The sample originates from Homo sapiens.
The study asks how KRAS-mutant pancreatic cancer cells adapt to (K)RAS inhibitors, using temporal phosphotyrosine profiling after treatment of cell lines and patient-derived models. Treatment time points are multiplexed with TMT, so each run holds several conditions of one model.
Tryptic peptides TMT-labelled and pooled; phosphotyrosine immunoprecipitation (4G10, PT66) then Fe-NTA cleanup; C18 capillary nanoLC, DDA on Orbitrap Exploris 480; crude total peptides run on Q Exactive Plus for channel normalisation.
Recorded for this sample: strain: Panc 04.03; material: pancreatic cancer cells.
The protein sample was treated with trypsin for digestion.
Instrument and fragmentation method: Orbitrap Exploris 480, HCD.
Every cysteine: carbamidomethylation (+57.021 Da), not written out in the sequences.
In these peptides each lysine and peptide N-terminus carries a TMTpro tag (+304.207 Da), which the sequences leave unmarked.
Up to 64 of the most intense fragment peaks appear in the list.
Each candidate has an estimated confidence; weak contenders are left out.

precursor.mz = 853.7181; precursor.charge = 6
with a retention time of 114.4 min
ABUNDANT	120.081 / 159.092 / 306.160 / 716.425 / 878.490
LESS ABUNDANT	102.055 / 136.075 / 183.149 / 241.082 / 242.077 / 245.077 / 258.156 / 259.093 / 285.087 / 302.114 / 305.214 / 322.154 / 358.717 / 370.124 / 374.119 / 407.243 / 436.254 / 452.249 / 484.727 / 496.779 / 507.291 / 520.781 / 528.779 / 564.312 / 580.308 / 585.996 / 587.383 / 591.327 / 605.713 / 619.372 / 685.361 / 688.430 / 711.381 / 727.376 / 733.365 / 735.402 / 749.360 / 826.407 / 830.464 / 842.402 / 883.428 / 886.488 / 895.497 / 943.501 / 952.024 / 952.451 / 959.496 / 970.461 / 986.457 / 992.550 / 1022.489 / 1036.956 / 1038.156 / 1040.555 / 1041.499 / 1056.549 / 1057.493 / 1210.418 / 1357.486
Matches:
  MAGFDGSAW[Oxidation]DEEEEEPPDHQY[Phospho]YNDFPGKEPPLGGVVDMR at M+2 (prob. 45%)
  MAGFDGSAWDEEEEEPPDHQY[Phospho]YNDFPGKEPPLGGVVDM[Oxidation]R at M+2 (prob. 20%)
  MAGFDGSAWDEEEEEPPDH[Oxidation]QY[Phospho]YNDFPGKEPPLGGVVDMR at M+2 (prob. 10%)
Same sequence; the site is what is uncertain.
What each peak is under the best match: Imm-E at 102.055, Imm-F at 120.081, Imm-Y at 136.075, Imm-W at 159.092, int EE-H2O at 241.082, int DE at 245.077, int EE at 259.093, cleaved tag at 305.214, y2 at 306.160, int DEE at 374.119, b1 at 436.254, b2 at 507.291, y10²⁺ at 520.781, b3 at 564.312, y14³⁺ at 585.996, int PGK at 587.383, int GKE at 619.372, b4 at 711.381, int PGKE at 716.425, y7 at 733.365, b5 at 826.407, y14²⁺ at 878.490, b6 at 883.428, y9 at 943.501, y15²⁺ at 952.024, b7-H2O at 952.451, b7 at 970.461, y24³⁺ at 1038.156, y10 at 1040.555, b8 at 1041.499